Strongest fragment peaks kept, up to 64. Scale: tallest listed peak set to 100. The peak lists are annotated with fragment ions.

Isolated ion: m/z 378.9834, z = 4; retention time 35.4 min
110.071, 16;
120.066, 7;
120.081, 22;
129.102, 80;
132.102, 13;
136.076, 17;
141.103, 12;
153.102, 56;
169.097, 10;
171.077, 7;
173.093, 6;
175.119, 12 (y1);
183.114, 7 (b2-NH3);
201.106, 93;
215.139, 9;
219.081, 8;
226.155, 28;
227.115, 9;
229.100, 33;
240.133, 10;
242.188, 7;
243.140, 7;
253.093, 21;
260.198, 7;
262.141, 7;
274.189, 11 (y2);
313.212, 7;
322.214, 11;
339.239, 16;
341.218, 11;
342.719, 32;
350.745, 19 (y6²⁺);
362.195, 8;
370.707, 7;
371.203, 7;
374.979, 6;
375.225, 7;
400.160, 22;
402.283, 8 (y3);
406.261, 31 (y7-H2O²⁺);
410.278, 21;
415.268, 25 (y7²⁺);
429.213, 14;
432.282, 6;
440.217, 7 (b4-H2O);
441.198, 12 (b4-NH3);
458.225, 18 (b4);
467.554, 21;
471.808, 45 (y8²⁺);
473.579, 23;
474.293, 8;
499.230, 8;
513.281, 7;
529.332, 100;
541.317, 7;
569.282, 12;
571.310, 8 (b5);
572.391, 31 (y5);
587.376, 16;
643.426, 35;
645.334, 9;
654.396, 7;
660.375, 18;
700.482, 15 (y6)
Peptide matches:
#1 KAEEILEKGLKVR (confidence 99%)
Modifications: none
Formula: C67H121N19O20
Theoretical neutral mass: 1511.9035 Da
Error: +0.6 ppm
Backbone bonds with an ion: 8 of 12
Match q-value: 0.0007
Protein match: Large ribosomal subunit protein uL5 (RPL11, P62913)
Taxon: Homo sapiens
Neutral mass: 1511.904 Da
Order taken from the database: K1-E4, G9-L10

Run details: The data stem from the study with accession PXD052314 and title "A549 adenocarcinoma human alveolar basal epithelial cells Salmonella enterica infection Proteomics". Species listed for the study: Escherichia coli and Homo sapiens. The sample: strain: A549; material: cells. A protease was not used on the sample before the peptides were measured. Which instrument and fragmentation? Orbitrap Exploris 480 and HCD.